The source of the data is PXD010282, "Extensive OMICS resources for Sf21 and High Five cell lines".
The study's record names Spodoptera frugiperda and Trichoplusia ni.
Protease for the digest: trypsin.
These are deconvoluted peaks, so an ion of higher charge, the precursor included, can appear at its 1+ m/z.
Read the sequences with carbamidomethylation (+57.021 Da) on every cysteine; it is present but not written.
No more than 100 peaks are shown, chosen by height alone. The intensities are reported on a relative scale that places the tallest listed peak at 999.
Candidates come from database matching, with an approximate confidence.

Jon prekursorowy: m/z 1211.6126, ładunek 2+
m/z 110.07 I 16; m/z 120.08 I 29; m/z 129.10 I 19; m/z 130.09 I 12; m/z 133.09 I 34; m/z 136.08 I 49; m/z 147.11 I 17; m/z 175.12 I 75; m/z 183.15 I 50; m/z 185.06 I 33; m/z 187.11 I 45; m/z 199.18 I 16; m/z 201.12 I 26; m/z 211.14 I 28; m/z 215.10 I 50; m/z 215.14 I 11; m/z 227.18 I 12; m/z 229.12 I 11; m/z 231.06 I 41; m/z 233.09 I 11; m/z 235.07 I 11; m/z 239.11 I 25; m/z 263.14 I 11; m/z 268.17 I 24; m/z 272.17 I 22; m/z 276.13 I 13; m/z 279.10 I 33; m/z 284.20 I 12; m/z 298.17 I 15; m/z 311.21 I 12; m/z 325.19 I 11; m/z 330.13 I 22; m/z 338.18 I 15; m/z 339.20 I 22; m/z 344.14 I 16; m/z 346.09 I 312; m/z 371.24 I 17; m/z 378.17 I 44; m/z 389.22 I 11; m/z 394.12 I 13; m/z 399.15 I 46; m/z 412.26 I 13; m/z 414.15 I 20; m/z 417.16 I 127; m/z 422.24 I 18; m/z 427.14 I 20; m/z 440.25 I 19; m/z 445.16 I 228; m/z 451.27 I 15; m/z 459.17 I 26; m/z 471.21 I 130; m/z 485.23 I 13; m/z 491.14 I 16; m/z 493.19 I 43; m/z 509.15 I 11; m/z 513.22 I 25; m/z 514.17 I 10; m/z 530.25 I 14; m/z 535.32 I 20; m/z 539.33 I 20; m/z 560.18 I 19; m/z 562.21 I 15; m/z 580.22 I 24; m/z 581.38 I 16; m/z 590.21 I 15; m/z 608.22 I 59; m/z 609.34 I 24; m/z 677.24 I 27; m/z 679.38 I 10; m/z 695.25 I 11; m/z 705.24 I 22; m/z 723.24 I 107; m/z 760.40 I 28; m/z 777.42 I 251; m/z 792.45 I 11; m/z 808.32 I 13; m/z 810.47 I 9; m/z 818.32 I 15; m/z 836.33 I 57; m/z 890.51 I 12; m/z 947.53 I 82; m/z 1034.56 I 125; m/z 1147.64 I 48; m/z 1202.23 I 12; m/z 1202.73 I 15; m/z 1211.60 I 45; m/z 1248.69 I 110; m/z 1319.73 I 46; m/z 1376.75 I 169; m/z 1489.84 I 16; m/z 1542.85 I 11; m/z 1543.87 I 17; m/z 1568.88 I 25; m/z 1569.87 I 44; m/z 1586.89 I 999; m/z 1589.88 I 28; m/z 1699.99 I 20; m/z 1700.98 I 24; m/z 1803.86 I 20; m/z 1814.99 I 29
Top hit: N[Deamidated]DDVYDIPIGATLSGLPAGTLYR
Confidence in the match: 98%
Chemical formula: C108H168N26O37
Calculated monoisotopic mass: 2421.2064 Da
Explained intensity: 77%
Cleavages seen: 19 of 22
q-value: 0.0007
Measured neutral mass: 2421.211 Da
Order not fixed by the main ion series: N1-D2, P17-A18, G19-T20
Ions assigned: imm Y (136.08), y1 (175.12), internal IP-CO (183.15), internal DV-CO (187.11), internal LS (201.12), internal IP (211.14), internal DV (215.10), internal TL (215.14), internal DI (229.12), b2 (231.06), internal VY (263.14), internal PIG (268.17), internal YD (279.10), internal DDV (330.13), y2 (338.18), internal PIGA (339.20), b3 (346.09), internal DVY (378.17), a4 (417.16), b4-H2O (427.14), internal PIGAT (440.25), b4 (445.16), y3 (451.27), internal DDVY (493.19), a5 (580.22), b5-H2O (590.21), b5 (608.22), y5 (609.34), a6 (695.25), b6-H2O (705.24), b6 (723.24), y7-NH3 (760.40), y7 (777.42), b7-H2O (818.32), b7 (836.33), y8 (890.51), y9 (947.53), y10 (1034.56), y11 (1147.64), y12 (1248.69), y13 (1319.73), y14 (1376.75), y15 (1489.84), y16-H2O (1568.88), y16-NH3 (1569.87), y16 (1586.89), y18 (1814.99)